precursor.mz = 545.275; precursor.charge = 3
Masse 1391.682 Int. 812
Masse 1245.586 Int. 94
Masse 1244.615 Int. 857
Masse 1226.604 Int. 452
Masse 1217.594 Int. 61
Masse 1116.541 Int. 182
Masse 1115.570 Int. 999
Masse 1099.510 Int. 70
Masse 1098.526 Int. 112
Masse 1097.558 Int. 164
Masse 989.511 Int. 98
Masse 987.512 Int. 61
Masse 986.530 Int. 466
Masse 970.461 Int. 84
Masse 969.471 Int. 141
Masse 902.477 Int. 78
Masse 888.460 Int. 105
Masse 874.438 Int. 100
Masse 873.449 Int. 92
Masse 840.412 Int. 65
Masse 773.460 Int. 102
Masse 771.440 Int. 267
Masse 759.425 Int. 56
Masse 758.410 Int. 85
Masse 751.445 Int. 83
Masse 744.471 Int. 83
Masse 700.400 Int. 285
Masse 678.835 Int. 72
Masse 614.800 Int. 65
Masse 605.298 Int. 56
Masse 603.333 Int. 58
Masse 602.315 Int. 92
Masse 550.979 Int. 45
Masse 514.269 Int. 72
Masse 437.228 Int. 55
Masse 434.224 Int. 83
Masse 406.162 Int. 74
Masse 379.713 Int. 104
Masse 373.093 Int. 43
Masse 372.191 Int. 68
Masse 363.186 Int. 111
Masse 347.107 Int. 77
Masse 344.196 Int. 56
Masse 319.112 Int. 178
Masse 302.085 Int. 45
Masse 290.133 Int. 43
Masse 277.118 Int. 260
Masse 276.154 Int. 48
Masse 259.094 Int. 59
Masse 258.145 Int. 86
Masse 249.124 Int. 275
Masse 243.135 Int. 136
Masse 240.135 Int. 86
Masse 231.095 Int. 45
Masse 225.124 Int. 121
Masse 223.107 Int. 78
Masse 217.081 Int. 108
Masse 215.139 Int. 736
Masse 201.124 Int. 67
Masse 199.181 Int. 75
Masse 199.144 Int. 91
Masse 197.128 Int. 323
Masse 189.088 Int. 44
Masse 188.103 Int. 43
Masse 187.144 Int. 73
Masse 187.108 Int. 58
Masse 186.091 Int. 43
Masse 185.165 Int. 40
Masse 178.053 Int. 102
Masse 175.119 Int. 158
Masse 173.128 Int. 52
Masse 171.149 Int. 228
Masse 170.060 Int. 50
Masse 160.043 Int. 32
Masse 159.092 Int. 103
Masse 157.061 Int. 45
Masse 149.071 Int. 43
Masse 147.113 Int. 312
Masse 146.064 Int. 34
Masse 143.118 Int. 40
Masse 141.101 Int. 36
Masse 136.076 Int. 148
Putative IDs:
#1 ELFEELDRPAASEK (99%)
Modified residues: none; Elemental formula: C71H112N18O26; Organism: Mus musculus; Observed mass: 1632.803 Da; Stretches of unproven order: E1-L2, P9-A10
Identified fragments: y1 = 147.113 | y2 = 276.154 | y3 = 363.186 | y4 = 434.224 | y6 = 602.315 | y7 = 758.410 | y7++ = 379.713 | y8 = 873.449 | y8++ = 437.228 | y9 = 986.530 | y10 = 1115.570 | y11 = 1244.615 | y12 = 1391.682 | b2 = 243.135 | y2-H2O = 258.145 | y10-H2O = 1097.558 | y10-NH3 = 1098.526 | y11-H2O = 1226.604 | b2-H2O = 225.124 | b3-H2O = 372.191 | a2 = 215.139 | SE-CO internal = 189.088 | SE internal = 217.081 | PAA internal = 240.135 | FE-CO internal = 249.124 | EE internal = 259.094 | FE internal = 277.118 | FEE internal = 406.162

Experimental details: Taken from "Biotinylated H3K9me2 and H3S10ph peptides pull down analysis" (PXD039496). The biological source of the sample is Mus musculus. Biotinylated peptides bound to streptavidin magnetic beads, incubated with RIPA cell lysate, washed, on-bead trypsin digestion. Sample conditions: strain: EGFP-SSC cell line; material: spermatogonial stem cell lysate; treatment: H3S10ph peptide bait; time: 48 h differentiation co-culture; extract: biotin-streptavidin peptide pull-down, on-bead digest. The digest was prepared with trypsin. The mass spectrometer used for acquisition was Orbitrap Fusion Lumos. Charge deconvolution was applied to those fragments whose charge was readable.